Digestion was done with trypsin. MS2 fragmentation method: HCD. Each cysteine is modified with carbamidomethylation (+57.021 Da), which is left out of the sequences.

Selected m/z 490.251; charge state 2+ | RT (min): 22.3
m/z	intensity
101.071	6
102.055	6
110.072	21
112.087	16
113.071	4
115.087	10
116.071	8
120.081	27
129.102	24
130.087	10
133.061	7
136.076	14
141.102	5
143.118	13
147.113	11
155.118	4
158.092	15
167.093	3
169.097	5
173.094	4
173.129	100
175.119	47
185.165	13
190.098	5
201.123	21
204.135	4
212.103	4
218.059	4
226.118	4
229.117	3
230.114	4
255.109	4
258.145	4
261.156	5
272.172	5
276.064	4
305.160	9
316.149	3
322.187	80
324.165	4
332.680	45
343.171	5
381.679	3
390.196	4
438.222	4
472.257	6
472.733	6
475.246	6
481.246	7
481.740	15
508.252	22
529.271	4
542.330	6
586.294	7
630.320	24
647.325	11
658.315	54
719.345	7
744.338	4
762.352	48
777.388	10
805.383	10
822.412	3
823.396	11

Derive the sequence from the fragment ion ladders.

The 2+ precursor ion, m/z 490.251, has neutral mass 978.487 Da.

The y ions, taken from the C-terminus, build up from water plus a proton (19.018):
y1 175.119: +156.101 = R
y2 322.187: +147.068 = F
y 508.252: +186.065 = a mass that would fit W, or A + D, or E + G
How far from the last y ion to MH+? 471.24 = a gap that this step does not resolve

From a start of one proton (1.007), the b ions read from the N-terminal end:
b2 201.123: +200.116 = a mass that would fit L/I + S, or T + V
b3 316.149: +115.026 = D
b5 529.271: +213.122 = a mass that would fit G + R, or N + V
b6 658.315: +129.044 = E
b7 805.383: +147.068 = F
Gap between the last b ion and the whole peptide (MH+, less water): 156.10 = R

Across the two ladders, b 316.149 to the complement of y 508.252: 156.10 = R
Across the two ladders, b 529.271 to the complement of y 508.252: 57.02 = G

Result: <200.116>DRGEFR, incomplete where a mass is shown.

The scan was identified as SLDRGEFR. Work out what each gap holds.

200.116: SL, 200.116 by calculation
Its calculated mass is 978.488 Da, and the precursor gives 978.487.

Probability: 99%
Annotated peaks: a2 = 173.129 | y2 = 322.187 | b6 = 658.315 | y6-NH3 = 762.352 | y1 = 175.119 | y5++ = 332.680 | imm F = 120.081 | a6 = 630.320 | y4 = 508.252 | b2 = 201.123 | imm R-NH3 = 112.087 | y1-NH3 = 158.092 | precursor-NH3++ = 481.740 | y5-NH3 = 647.325 | b7 = 805.383 | a7 = 777.388 | y2-NH3 = 305.160 | precursor-H2O++ = 481.246 | imm E = 102.055 | int RGE = 343.171 | y5-NH3++ = 324.165 | y6++ = 390.196 | b5 = 529.271 | y7-NH3++ = 438.222 | b3 = 316.149 | y6-NH3++ = 381.679 | int LD = 229.117